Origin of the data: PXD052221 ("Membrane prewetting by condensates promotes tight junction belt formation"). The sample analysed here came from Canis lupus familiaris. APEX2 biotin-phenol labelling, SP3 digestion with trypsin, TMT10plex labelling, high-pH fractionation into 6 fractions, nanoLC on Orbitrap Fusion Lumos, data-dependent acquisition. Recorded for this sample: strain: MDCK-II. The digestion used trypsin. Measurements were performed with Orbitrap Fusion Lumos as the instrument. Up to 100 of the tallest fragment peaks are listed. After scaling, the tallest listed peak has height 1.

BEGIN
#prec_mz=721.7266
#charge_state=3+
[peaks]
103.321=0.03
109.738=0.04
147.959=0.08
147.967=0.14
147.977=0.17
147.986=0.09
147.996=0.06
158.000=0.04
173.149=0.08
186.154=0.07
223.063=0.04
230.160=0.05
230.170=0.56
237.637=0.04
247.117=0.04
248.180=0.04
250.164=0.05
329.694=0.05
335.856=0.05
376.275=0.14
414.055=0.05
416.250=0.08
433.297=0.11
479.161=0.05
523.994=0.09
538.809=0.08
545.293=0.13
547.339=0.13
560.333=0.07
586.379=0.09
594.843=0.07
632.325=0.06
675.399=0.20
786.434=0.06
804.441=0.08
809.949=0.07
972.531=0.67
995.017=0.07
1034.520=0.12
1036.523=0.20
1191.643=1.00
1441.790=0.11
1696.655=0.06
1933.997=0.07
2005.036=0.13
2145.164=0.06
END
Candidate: (+229.16)-WESSK(+229.16)DPAEQNGK(+229.16)
Confidence: very strong, 99%
PTMs: a TMT 6/10/11-plex tag on the N-terminus, a TMT 6/10/11-plex tag on K5 and a TMT 6/10/11-plex tag on K13
Formula: C86[13C]12H154N21[15N]3O30
Calculated mass: 2162.1576 Da
Share of listed intensity explained: 59%
Bonds covered: 10 of 12
Taxon: Canis lupus
Residues whose order the peaks leave open: S4-K5, P7-A8
Marked peaks: 230.170 [whole tag]; 329.694 [y4-NH3 2+]; 376.275 [y1]; 416.250 [b1]; 433.297 [y2]; 538.809 [b5 2+]; 545.293 [b2]; 547.339 [y3]; 632.325 [b3]; 675.399 [y4]; 786.434 [y5-H2O]; 804.441 [y5]; 809.949 [y11 2+]; 972.531 [y7]; 1191.643 [b6]